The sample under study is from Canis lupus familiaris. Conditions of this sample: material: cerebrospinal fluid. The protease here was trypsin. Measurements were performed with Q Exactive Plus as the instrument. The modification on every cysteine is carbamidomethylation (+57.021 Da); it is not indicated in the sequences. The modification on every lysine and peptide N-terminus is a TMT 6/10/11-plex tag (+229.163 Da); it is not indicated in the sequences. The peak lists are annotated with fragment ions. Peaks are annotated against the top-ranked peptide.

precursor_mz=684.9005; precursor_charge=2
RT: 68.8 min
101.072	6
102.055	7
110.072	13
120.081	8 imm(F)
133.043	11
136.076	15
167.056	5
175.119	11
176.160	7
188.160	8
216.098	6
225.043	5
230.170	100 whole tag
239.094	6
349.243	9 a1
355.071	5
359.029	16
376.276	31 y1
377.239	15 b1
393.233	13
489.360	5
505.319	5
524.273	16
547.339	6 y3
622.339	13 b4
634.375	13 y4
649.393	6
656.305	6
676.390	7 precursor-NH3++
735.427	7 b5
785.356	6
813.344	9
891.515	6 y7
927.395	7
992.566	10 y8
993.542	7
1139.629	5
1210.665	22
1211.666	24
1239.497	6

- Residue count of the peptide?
  Peptide length = 9 residues.

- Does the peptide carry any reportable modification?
  Nope.

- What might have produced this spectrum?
  1) FTGSISGNK (99%)

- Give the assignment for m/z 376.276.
  The annotation at m/z 376.276 is y1, which stands for the last residue (K), charge 1+.

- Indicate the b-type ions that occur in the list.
  b1, b4 and b5.

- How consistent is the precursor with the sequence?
  The calculated m/z comes out at 684.8980, for an error of +3.6 ppm.

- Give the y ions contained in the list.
  y1, y3, y4, y7 and y8.